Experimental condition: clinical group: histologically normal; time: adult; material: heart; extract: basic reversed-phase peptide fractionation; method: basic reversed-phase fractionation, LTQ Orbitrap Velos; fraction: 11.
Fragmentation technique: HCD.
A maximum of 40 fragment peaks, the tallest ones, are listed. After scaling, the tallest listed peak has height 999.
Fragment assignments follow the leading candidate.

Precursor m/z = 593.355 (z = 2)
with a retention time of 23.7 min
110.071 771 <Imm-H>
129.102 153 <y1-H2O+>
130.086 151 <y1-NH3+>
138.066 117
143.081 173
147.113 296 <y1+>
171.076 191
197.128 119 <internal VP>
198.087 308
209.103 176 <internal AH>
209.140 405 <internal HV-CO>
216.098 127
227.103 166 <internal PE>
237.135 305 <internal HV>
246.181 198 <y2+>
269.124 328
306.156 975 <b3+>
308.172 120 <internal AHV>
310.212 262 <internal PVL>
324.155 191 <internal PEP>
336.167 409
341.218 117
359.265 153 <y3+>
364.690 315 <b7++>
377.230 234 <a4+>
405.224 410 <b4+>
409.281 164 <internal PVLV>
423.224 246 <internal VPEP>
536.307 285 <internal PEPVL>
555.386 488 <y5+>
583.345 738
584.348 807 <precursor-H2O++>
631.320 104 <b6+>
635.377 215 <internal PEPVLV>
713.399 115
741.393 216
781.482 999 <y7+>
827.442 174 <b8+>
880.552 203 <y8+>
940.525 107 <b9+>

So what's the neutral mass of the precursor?
1184.695 Da = 2 × (m/z − 1.00728).

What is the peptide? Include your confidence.
PAHVPEPVLVK
Estimated probability: 99%
Could also be: none found

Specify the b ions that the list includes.
b3, b4, b6, b7, b8 and b9.

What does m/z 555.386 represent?
At m/z 555.386 the ion is y5+, which denotes the last 5 residues (PVLVK), charge 1+.

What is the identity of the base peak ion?
The signal at m/z 781.482 is annotated y7+: the last 7 residues (PEPVLVK), charge 1+.

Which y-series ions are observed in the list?
y1, y2, y3, y5, y7 and y8.